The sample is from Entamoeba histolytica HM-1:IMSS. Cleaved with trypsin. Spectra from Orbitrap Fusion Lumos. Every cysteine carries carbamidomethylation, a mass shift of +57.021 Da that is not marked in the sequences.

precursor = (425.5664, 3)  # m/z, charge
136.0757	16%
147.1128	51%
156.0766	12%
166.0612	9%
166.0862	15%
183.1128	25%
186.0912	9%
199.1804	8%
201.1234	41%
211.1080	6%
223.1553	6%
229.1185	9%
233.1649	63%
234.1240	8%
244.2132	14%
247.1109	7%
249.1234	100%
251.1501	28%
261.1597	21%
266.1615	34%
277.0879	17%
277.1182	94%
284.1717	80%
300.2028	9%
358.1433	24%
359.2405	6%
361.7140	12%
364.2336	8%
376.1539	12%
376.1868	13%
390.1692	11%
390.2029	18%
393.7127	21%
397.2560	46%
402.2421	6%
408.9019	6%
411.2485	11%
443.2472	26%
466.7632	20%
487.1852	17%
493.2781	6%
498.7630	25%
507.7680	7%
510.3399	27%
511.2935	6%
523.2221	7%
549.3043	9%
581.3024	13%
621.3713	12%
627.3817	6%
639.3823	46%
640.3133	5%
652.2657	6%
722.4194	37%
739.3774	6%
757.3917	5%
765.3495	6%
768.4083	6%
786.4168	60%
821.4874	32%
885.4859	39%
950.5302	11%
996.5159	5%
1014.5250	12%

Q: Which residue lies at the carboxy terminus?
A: K (lysine).

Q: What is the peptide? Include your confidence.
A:
- IFEVM(+15.99)EIIHK	99%

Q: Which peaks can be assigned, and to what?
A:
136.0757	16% none
147.1128	51% y1
156.0766	12% none
166.0612	9% none
166.0862	15% none
183.1128	25% none
186.0912	9% none
199.1804	8% none
201.1234	41% internal-EV-CO
211.1080	6% internal-EV-H2O
223.1553	6% internal-IH-CO
229.1185	9% internal-EV
233.1649	63% a2
234.1240	8% none
244.2132	14% none
247.1109	7% internal-VM(+15.99)
249.1234	100% internal-FE-CO
251.1501	28% internal-IH
261.1597	21% b2
266.1615	34% y2-H2O
277.0879	17% internal-M(+15.99)E
277.1182	94% internal-FE
284.1717	80% y2
300.2028	9% none
358.1433	24% internal-EVM(+15.99)-H2O
359.2405	6% none
361.7140	12% y6-CH4SO++
364.2336	8% internal-IIH
376.1539	12% internal-EVM(+15.99)
376.1868	13% internal-FEV
390.1692	11% internal-M(+15.99)EI
390.2029	18% b3
393.7127	21% y6++
397.2560	46% y3
402.2421	6% none
408.9019	6% none
411.2485	11% y7-CH4SO++
443.2472	26% y7++
466.7632	20% none
487.1852	17% none
493.2781	6% internal-EIIH
498.7630	25% y8-H2O++
507.7680	7% y8++
510.3399	27% y4
511.2935	6% none
523.2221	7% internal-FEVM(+15.99)
549.3043	9% y9-CH4SO++
581.3024	13% y9++
621.3713	12% y5-H2O
627.3817	6% none
639.3823	46% y5
640.3133	5% none
652.2657	6% none
722.4194	37% y6-CH4SO
739.3774	6% none
757.3917	5% none
765.3495	6% b6
768.4083	6% y6-H2O
786.4168	60% y6
821.4874	32% y7-CH4SO
885.4859	39% y7
950.5302	11% y8-CH4SO
996.5159	5% y8-H2O
1014.5250	12% y8

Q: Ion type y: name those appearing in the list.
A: y1, y2, y3, y4, y5, y6, y7, y8 and y9.

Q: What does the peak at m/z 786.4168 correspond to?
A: It is y6 at m/z 786.4168: the last 6 residues (MEIIHK), charge 1+.

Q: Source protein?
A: NAD(FAD)-dependent dehydrogenase, putative (EHI_099700, C4M6H3), residues 1023 to 1032 (other genes whose proteins hold it: 1).

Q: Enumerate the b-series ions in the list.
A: b2, b3 and b6.